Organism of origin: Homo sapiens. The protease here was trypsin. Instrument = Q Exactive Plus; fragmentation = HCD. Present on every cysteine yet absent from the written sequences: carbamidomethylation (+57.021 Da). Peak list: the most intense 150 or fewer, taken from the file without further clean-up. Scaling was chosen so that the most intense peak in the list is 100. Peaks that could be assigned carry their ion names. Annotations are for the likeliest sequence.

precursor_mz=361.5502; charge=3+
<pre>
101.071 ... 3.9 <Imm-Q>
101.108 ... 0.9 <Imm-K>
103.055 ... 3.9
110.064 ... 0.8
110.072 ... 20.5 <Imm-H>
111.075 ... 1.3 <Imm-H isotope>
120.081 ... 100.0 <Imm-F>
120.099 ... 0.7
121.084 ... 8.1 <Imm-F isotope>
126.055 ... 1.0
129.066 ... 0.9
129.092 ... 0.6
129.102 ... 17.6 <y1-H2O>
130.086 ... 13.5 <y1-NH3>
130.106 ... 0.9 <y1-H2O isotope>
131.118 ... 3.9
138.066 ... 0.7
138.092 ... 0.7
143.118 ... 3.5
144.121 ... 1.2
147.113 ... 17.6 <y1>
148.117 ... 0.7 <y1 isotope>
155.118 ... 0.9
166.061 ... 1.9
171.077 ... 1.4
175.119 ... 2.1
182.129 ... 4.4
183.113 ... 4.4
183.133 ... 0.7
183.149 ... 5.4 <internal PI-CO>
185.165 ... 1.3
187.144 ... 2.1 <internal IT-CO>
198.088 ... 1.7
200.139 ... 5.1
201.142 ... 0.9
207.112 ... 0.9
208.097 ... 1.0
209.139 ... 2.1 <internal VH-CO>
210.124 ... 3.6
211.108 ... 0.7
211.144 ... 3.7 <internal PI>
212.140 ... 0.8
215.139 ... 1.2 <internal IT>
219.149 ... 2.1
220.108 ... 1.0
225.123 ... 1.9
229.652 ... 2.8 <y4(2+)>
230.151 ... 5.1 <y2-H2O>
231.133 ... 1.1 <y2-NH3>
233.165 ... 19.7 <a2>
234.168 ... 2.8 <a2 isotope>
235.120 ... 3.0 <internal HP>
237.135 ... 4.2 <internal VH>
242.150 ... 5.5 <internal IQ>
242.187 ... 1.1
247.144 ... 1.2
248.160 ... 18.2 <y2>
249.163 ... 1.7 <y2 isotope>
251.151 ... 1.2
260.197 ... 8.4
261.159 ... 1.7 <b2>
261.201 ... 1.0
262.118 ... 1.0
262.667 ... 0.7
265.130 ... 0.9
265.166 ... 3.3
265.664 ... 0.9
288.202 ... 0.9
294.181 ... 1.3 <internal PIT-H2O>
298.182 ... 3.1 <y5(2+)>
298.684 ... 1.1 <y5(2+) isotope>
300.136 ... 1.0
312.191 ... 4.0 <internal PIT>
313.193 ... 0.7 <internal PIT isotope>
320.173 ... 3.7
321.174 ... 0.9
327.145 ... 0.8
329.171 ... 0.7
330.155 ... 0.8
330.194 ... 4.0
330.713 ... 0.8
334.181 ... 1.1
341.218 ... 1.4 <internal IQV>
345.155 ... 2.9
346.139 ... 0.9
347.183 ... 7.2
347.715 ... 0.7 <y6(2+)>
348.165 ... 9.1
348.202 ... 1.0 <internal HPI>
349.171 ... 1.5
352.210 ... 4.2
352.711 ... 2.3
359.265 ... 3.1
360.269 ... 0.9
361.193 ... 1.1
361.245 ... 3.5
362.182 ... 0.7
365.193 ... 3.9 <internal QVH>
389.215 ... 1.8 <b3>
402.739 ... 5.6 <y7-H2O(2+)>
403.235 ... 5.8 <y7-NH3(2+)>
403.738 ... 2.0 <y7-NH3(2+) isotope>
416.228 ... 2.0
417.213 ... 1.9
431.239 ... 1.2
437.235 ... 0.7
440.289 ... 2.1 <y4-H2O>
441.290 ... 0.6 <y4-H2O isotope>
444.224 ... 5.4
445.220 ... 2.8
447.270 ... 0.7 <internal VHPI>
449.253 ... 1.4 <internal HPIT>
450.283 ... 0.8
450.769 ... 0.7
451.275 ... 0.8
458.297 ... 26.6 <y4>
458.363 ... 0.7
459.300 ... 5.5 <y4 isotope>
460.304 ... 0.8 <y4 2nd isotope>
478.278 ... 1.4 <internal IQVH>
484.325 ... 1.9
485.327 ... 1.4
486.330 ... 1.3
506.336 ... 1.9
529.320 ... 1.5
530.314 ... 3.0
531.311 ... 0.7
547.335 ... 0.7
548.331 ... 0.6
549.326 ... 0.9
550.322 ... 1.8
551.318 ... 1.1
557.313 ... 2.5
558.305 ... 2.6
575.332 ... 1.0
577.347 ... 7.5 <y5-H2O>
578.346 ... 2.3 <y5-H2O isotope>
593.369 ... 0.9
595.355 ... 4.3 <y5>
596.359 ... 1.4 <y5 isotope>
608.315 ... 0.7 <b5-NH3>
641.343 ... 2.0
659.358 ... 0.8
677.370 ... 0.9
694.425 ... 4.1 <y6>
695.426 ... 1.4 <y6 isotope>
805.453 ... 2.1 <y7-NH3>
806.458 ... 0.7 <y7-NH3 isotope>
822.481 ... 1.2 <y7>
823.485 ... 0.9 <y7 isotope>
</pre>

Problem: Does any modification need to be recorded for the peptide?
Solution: No, nothing to report.

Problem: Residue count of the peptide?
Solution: 9 residues long.

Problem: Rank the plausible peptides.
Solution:
1. FIQVHPITK: 0.99

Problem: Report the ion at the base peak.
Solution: That's Imm-F at m/z 120.081, in other words the immonium ion of phenylalanine.

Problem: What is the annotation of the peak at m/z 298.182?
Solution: m/z 298.182 is identified as y5(2+), representing the last 5 residues (HPITK), charge 2+.